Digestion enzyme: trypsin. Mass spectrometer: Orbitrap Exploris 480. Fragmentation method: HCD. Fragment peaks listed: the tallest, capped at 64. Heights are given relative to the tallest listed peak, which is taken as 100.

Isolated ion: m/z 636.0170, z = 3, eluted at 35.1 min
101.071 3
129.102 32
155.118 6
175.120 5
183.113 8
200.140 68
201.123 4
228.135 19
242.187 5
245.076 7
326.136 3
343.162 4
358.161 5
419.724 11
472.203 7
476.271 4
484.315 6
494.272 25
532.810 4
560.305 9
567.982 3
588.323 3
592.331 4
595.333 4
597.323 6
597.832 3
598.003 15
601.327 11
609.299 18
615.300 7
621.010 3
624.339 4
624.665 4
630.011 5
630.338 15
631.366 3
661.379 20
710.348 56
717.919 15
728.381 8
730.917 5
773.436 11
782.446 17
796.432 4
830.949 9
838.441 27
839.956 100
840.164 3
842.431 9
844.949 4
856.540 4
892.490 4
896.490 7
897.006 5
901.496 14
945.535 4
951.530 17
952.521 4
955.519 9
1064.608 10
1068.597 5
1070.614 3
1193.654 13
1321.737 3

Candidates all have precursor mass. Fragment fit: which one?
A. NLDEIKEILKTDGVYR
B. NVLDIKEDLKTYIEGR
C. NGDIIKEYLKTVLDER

A, peptide NLDEIKEILKTDGVYR.

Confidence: almost certain, 99%
Labelled peaks:
175.120,y_1
200.140,a_2
228.135,b_2
242.187,internal IK
245.076,internal DE
326.136,b_3-NH3
343.162,b_3
358.161,internal LDE
419.724,y_7++
472.203,b_4
476.271,y_8++
484.315,internal IKEI
494.272,y_4
532.810,y_9++
560.305,y_14+++
588.323,y_10-H2O++
597.323,y_10++
598.003,y_15+++
609.299,y_5
630.011,precursor-H2O+++
630.338,precursor-NH3+++
661.379,y_11++
710.348,y_6
717.919,y_12++
773.436,y_13-H2O++
782.446,y_13++
830.949,y_14-H2O++
838.441,y_7
839.956,y_14++
842.431,b_7
896.490,y_15++
951.530,y_8
955.519,b_8
1064.608,y_9
1068.597,b_9
1193.654,y_10
1321.737,y_11